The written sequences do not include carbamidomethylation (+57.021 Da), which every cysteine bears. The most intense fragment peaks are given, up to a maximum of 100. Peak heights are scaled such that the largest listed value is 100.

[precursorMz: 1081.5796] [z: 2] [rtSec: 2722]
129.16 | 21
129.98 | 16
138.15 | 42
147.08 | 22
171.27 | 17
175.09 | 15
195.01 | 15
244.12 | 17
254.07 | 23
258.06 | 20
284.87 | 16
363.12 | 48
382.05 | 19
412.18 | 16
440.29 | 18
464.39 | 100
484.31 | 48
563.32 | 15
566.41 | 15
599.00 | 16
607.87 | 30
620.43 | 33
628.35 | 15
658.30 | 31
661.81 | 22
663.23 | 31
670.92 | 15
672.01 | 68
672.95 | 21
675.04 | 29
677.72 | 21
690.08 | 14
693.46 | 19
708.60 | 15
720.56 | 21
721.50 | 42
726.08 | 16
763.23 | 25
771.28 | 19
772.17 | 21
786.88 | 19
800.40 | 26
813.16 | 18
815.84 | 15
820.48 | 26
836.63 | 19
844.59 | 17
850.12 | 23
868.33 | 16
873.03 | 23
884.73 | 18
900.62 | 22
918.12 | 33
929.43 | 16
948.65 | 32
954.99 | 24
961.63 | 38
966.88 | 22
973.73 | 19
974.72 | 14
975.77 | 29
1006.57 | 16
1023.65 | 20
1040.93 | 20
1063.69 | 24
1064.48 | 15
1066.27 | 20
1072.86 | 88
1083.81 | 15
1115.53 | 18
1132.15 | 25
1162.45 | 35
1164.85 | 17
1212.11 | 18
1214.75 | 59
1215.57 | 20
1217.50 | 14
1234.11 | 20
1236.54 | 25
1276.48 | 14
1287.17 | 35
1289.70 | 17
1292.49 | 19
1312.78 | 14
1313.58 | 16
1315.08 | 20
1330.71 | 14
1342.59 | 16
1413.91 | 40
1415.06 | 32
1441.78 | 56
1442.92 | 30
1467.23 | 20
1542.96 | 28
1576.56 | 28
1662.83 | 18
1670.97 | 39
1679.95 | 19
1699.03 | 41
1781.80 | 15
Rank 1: VLDRPGPPEGPVQVTGVTSEK
Match confidence: very high
Modified residues: none | Molecular formula: C94H156N26O32 | Backbone bonds with an ion: 13 of 20 | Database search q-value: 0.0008 | Protein match: Titin (TTN, Q8WZ42) | Protein positions: 24642-24662 | Taxon: Homo sapiens | Measured neutral mass: 2161.145 Da
Peak labels: y1 at 147.08; y3 at 363.12; y4 at 464.39; y5 at 563.32; y6 at 620.43; y7 at 721.50; y8 at 820.48; y9 at 948.65; y13 at 1330.71; y18^2 at 918.12; y19^2 at 975.77; b4 at 484.31; b9 at 961.63; b12 at 1214.75; b12^2 at 607.87; b13^2 at 672.01; b14 at 1441.78; b15 at 1542.96; b15^2 at 772.17; b17 at 1699.03; b18^2 at 900.62; y1-18 at 129.16; y13-18 at 1312.78; y15^2 or b15-18^2 at 763.23; precursor-18^2 at 1072.86; b12 13C at 1215.57; b14 13C at 1442.92

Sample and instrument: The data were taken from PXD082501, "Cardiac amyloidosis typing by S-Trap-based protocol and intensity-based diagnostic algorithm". Source species: Homo sapiens. Enzymatic digestion was performed using trypsin. The measurements used Orbitrap Fusion as the mass spectrometer and HCD for fragmentation. Fragments were measured at unit resolution, so match them within 0.5 m/z.